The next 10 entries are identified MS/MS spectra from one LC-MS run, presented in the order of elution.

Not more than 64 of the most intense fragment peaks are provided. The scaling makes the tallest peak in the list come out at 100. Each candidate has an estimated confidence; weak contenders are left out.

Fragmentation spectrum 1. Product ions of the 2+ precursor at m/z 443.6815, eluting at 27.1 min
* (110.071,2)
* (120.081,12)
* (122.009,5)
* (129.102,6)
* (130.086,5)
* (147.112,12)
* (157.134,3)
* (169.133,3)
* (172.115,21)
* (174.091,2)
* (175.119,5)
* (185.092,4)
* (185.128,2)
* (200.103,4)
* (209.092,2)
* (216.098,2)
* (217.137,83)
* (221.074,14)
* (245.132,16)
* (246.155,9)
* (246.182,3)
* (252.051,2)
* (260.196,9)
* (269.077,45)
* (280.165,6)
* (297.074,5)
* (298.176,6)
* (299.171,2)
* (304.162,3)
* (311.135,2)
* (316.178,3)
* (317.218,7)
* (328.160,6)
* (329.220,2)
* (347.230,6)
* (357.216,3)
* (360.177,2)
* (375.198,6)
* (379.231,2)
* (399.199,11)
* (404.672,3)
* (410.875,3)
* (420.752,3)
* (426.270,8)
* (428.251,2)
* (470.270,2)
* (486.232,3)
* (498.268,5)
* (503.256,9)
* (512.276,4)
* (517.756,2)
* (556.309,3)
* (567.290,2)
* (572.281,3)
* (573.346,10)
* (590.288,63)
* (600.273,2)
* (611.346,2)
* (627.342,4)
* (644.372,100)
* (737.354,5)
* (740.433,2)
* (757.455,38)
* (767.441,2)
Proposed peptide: C(+45.99)FSQEAR (confident, 99%)
Marked peaks:
120.081: F immonium
122.009: a1
175.119: y1
246.155: y2
269.077: a2
297.074: b2
360.177: y6-H2O++
375.198: y3
486.232: y4-NH3
503.256: y4
572.281: y5-H2O
590.288: y5
737.354: y6

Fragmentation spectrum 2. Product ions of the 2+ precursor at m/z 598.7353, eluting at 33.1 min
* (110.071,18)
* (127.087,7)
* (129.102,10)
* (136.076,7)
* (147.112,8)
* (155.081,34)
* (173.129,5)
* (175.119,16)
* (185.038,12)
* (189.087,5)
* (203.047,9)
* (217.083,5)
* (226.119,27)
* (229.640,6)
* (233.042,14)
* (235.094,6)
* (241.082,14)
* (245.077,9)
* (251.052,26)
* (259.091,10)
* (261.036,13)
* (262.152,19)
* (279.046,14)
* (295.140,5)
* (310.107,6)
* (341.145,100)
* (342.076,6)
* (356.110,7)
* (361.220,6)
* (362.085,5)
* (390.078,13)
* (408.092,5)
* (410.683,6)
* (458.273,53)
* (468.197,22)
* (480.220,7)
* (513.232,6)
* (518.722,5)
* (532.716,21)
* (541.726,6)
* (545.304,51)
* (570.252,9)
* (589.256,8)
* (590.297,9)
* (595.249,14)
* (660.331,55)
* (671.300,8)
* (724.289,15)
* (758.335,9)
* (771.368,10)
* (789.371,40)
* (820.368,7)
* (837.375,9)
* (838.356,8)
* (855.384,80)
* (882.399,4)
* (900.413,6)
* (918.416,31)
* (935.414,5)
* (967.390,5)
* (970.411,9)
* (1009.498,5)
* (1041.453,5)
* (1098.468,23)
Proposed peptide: EC(+45.99)EEDSPVSR (confident, 99%)
Marked peaks:
175.119: y1
251.052: a2
261.036: b2-H2O
262.152: y2
279.046: b2
361.220: y3
390.078: b3-H2O
408.092: b3
458.273: y4
545.304: y5
660.331: y6
771.368: y7-H2O
789.371: y7
900.413: y8-H2O
918.416: y8

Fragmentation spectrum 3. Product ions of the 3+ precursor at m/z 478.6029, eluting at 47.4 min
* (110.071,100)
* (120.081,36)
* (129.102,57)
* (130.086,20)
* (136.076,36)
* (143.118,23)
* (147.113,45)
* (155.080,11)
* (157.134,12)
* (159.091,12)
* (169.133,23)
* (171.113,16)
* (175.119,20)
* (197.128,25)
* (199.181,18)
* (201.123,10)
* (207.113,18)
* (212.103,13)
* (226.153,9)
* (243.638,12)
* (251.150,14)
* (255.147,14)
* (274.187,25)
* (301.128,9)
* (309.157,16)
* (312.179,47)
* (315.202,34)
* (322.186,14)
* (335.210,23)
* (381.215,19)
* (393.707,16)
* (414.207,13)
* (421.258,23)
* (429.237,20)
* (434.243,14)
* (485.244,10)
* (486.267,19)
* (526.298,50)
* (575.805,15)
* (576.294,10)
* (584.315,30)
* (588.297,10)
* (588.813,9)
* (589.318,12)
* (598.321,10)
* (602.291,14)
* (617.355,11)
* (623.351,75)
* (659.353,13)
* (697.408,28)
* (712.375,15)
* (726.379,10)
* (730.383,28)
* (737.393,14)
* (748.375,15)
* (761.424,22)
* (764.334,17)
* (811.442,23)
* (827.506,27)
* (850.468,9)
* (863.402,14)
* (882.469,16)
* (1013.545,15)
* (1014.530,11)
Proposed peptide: VAIHYINPPNPAK (confident, 99%)
Marked peaks:
110.071: H immonium
129.102: y1-H2O
130.086: y1-NH3
136.076: Y immonium
143.118: a2
147.113: y1
171.113: b2
201.123: y2-NH3
212.103: int NP
251.150: int IH
301.128: int HY
309.157: int NPP
312.179: y6++
315.202: y3
322.186: int AIH
421.258: b4
526.298: y5
575.805: y10++
584.315: b5
623.351: y6
659.353: y12-NH3++
697.408: b6
737.393: y7
811.442: b7
850.468: y8
1013.545: y9

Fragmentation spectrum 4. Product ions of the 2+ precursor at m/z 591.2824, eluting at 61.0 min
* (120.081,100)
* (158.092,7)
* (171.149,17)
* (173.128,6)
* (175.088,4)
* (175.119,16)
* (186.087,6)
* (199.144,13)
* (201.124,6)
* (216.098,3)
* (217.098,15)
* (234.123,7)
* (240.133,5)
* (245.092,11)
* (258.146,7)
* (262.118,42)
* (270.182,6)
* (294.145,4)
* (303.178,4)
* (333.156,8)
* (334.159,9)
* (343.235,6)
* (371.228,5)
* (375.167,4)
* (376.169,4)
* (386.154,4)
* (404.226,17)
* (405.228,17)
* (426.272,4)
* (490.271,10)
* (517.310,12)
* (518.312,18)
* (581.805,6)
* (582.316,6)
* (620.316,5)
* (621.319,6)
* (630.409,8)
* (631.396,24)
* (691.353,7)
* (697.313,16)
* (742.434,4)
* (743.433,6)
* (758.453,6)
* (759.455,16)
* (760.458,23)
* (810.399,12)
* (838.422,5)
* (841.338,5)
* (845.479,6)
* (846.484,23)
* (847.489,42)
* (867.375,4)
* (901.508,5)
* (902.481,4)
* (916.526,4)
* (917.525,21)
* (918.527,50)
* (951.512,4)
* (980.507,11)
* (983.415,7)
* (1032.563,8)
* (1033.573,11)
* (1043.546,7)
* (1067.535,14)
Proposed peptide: VVAAC(+45.99)AMPVM(+15.99)K (fairly confident, 90%)
Marked peaks:
171.149: a2
199.144: b2
270.182: b3
294.145: y2
426.272: y4-CH4SO
490.271: y4
621.319: y5
841.338: y7
983.415: y9

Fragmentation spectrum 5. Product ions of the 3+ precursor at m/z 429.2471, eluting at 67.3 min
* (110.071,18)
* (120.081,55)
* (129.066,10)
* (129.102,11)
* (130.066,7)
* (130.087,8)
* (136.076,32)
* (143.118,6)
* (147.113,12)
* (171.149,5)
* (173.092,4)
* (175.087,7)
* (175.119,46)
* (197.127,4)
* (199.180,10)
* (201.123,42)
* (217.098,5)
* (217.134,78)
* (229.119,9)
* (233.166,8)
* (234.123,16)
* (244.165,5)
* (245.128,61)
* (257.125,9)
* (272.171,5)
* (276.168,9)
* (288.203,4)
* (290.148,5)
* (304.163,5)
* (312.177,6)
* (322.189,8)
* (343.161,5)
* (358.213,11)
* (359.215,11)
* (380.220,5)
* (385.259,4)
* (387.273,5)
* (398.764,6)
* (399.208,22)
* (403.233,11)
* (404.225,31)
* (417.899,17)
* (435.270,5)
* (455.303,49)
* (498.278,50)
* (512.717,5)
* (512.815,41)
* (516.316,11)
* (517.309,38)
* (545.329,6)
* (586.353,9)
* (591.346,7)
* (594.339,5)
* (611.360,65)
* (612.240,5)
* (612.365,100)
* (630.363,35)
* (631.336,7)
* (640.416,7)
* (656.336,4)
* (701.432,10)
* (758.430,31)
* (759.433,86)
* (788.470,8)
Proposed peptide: GAQQISALLQTR (fairly confident, 90%)
Marked peaks:
129.066: b2
175.119: y1
257.125: b3
276.168: y2
404.225: y3
517.309: y4
656.336: b7
701.432: y6
788.470: y7

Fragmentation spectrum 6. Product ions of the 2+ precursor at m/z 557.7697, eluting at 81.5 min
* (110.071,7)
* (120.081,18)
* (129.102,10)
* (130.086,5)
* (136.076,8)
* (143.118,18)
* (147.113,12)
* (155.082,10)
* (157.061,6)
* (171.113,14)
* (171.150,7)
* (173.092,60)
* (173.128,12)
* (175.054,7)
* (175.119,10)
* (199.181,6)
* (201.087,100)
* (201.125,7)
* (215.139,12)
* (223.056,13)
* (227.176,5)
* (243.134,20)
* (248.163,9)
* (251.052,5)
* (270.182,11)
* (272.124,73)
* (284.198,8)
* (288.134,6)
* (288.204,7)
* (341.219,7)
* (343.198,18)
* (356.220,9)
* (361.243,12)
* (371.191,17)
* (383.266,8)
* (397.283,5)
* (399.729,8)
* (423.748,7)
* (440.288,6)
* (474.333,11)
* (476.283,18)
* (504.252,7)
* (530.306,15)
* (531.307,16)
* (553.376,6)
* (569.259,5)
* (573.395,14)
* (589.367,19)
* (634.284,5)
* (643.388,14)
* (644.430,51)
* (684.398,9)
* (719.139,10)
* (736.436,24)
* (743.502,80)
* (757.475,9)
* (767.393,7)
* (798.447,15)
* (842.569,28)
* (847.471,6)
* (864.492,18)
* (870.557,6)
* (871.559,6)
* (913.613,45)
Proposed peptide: TC(+45.99)QFLSITR (fairly confident, 90%)
Marked peaks:
120.081: F immonium
175.119: y1
223.056: a2
251.052: b2
423.748: y7-H2O++
476.283: y4
589.367: y5
736.436: y6
847.471: y7-NH3
864.492: y7
Probably co-isolated: AEAVVAVLLTK, charge 2, m/z 557.35; its peaks: y1 147.113, b2 201.087, y2 248.163, b3 272.124, y3 361.243, b4 371.191, y5 573.395, y6 644.430, y7 743.502, y8 842.569, y9 913.613

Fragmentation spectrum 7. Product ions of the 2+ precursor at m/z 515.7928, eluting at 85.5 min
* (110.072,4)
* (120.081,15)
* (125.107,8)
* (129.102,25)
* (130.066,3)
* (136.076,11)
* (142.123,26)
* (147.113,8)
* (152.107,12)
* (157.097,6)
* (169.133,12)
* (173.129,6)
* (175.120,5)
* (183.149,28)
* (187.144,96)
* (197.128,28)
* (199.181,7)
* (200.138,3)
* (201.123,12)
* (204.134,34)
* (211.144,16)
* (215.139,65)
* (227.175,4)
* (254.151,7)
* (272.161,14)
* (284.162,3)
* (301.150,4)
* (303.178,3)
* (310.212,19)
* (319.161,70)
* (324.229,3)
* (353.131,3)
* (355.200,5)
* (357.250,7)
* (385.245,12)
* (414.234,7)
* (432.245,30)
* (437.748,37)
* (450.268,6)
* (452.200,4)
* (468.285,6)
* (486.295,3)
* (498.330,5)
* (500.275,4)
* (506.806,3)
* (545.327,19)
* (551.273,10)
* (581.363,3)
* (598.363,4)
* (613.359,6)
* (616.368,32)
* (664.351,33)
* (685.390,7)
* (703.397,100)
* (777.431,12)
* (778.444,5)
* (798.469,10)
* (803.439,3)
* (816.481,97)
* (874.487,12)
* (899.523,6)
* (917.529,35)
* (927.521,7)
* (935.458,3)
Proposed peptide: GVPIIVVGC(+45.99)K (fairly confident, 90%)
Marked peaks:
129.102: a2
147.113: y1
157.097: b2
254.151: b3
353.131: y3
437.748: y8++
452.200: y4
551.273: y5
664.351: y6
777.431: y7
874.487: y8
Probably co-isolated: LTLSALLDGK, charge 2, m/z 515.81; its peaks: y2 204.134, b2 215.139, y3 319.161, y4 432.245, b5 486.295, y5 545.327, y6 616.368, y7 703.397, y8 816.481, y9 917.529

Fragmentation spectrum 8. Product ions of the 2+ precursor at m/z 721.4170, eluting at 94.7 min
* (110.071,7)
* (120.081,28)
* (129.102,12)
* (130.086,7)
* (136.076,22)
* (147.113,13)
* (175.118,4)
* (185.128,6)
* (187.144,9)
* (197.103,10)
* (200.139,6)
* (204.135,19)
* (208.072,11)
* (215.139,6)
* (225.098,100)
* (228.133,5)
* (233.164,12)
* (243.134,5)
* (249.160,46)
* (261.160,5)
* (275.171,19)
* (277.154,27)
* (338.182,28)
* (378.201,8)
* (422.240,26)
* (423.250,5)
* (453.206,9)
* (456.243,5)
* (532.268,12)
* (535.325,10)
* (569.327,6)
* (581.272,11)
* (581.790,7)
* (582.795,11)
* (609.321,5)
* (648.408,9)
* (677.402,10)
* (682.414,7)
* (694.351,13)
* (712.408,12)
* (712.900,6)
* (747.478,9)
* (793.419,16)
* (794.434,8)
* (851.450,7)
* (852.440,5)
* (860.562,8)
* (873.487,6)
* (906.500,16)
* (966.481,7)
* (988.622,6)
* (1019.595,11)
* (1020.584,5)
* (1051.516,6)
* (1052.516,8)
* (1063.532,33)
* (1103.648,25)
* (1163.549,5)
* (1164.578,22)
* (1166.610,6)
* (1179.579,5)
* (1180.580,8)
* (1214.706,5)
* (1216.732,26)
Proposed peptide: SHIDQLVLIFAGK via the M+1 peak (fairly confident, 90%)
Marked peaks:
110.071: H immonium
120.081: F immonium
129.102: y1-H2O
130.086: y1-NH3
147.113: y1
197.103: a2
204.135: y2
225.098: b2
233.164: int IF-CO
261.160: int IF
275.171: y3
338.182: b3
422.240: y4
453.206: b4
456.243: int DQLV
535.325: y5
581.272: b5
648.408: y6
677.402: y12++
694.351: b6
712.408: prec-NH3++
747.478: y7
793.419: b7
860.562: y8
906.500: b8
988.622: y9
1019.595: b9
1103.648: y10
1216.732: y11

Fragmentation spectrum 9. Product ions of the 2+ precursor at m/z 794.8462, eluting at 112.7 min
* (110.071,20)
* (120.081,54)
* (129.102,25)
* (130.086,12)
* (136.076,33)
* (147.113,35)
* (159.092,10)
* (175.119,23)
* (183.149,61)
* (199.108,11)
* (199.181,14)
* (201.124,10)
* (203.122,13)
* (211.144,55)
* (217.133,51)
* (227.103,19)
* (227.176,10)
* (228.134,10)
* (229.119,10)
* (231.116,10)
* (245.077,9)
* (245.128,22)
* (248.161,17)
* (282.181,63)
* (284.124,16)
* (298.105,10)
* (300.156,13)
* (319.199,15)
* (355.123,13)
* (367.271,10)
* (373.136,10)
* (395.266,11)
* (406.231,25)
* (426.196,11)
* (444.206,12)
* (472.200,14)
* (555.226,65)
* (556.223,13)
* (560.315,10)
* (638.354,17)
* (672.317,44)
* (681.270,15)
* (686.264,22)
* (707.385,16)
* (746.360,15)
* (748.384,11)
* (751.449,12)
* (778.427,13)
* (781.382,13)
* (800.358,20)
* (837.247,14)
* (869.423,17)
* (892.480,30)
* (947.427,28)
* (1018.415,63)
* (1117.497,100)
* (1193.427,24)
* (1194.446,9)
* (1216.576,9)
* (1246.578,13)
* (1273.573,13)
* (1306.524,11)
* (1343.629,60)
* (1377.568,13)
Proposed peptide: EDAGVVC(+45.99)SEFMSLR (confident, 99%)
Marked peaks:
120.081: F immonium
175.119: y1
228.134: int AGV
245.077: b2
298.105: b3-H2O
355.123: b4-H2O
373.136: b4
472.200: b5
869.423: y7
1018.415: y8
1117.497: y9
1273.573: y11

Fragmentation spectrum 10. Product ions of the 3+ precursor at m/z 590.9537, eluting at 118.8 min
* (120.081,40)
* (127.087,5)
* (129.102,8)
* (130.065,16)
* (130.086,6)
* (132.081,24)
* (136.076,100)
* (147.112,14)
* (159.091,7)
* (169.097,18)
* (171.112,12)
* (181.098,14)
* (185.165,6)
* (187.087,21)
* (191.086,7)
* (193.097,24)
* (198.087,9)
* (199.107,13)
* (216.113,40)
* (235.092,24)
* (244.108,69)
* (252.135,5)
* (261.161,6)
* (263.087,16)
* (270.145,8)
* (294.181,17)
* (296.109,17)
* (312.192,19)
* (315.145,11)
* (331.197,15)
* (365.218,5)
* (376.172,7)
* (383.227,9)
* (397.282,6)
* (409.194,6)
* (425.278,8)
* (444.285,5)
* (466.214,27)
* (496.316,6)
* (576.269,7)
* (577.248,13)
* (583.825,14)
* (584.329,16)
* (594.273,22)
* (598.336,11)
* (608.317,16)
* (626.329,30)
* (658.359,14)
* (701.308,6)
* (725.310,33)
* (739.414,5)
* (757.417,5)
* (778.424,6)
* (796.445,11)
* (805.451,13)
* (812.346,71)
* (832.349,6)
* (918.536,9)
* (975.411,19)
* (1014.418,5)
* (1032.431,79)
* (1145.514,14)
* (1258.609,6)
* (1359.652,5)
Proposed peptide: GWAPTLIGYSMQGLC(+45.99)K (confident, 99%)
Marked peaks:
129.102: y1-H2O
130.086: y1-NH3
136.076: Y immonium
147.112: y1
159.091: W immonium
169.097: int AP
171.112: int IG
181.098: int PT-H2O
199.107: int PT
216.113: a2
235.092: int LC(+45.99)-CO
244.108: b2
252.135: int APT-H2O
263.087: int LC(+45.99)
270.145: int APT
294.181: int PTL-H2O
296.109: y2
312.192: int PTL
315.145: b3
383.227: int APTL
409.194: y3
425.278: int PTLI
466.214: y4
577.248: y5-NH3
594.273: y5
598.336: a6
608.317: b6-H2O
626.329: b6
725.310: y6
739.414: b7
778.424: b8-H2O
812.346: y7
975.411: y8
1014.418: y9-H2O
1032.431: y9
1145.514: y10
1258.609: y11
1359.652: y12

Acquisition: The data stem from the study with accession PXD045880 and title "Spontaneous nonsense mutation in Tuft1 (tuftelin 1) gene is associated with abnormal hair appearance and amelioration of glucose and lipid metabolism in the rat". The sample derives from Rattus norvegicus. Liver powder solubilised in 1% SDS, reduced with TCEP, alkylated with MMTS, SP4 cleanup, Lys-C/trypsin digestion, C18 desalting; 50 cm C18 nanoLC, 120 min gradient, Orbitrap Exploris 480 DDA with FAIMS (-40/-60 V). Sample conditions: strain: BXH6 recombinant inbred; material: liver; genotype: wild type. The digesting enzyme was trypsin. Instrument: Orbitrap Exploris 480, HCD.